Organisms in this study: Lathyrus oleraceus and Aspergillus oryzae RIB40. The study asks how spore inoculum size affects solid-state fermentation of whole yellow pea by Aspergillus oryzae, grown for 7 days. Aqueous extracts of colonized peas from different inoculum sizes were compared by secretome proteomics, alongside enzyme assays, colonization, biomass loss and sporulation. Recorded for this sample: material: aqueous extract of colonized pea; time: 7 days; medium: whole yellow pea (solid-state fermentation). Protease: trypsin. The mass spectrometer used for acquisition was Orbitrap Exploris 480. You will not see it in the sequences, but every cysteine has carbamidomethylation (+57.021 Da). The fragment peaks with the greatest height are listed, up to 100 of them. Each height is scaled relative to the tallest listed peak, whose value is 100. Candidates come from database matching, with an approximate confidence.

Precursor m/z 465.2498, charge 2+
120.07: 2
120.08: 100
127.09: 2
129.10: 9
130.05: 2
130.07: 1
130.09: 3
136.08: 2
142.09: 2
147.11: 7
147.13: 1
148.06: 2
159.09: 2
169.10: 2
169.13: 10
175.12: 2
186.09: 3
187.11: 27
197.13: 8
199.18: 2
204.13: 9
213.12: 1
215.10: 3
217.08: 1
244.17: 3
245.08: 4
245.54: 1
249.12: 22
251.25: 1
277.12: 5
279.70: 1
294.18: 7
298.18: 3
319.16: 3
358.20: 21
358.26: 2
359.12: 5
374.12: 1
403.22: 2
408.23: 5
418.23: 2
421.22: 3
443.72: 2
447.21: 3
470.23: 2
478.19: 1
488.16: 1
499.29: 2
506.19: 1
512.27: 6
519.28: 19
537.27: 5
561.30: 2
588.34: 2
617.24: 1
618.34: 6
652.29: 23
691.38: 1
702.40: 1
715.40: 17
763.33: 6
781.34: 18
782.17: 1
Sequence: DVPVTVDGK [99%]
Chemical formula: C40H68N10O15; Precursor error: -1.6 ppm; Intensity explained: 32%; Protein match: DNA, SC111 (AO090701000089, Q2U9C1); Protein positions: 391-399; Observed mass: 928.485 Da; Residues the ladder does not order: D1-V2
Fragment assignments:
- y1, 147.11
- y2, 204.13
- y3, 319.16
- y4, 418.23
- y5, 519.28
- y6, 618.34
- y7, 715.40
- y7++, 358.20
- b2, 215.10
- b5, 512.27
- y1-H2O, 129.10
- y1-NH3, 130.09
- a2, 187.11
- internal-PVT, 298.18